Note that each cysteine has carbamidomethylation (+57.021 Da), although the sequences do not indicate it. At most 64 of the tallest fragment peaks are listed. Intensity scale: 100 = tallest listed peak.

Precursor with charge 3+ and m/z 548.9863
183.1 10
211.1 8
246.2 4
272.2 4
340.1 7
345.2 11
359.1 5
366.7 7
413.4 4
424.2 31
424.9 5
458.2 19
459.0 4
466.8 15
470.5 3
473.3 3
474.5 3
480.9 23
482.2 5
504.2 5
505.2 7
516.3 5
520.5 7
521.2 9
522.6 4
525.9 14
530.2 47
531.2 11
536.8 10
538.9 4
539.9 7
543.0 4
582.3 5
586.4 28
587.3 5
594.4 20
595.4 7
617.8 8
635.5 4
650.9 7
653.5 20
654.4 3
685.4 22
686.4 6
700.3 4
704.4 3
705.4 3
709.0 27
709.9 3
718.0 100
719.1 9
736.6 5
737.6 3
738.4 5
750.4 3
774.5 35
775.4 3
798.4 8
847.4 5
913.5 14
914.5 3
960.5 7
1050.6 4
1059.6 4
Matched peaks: a2 (183.1); b2 (211.1); y2 (246.2); b3 (340.1); y3 (345.2); b7^2 (366.7); b8^2 (424.2); y4 (458.2); b9^2 (480.9); b5 (482.2); b10-H2O^2 (521.2); y9^2 (525.9); b10^2 (530.2); y10^2 (582.3); y5 (586.4); y5 iso1 (587.3); b11^2 (594.4); y11^2 (617.8); b12^2 (650.9); y12^2 (653.5); y6 (685.4); y6 iso1 (686.4); b13^2 (700.3); y13-H2O^2 (709.0); y13^2 (718.0); y14^2 (774.5); y7 (798.4); b8 (847.4); y8 (913.5); y8 iso1 (914.5); b9 (960.5); y9 (1050.6); b10 (1059.6)
Possible sequences:
1) PLEAAIHDIVQLVAR [firm, 99%]
Backbone bonds with an ion: 13 of 14
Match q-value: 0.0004

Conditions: Conditions of this sample: run type: standard; material: synthetic tryptic peptide pool. Setup: Orbitrap Fusion ETD, CID. Fragment masses are of low resolution, good to about 0.5 m/z. Material: synthetic peptides.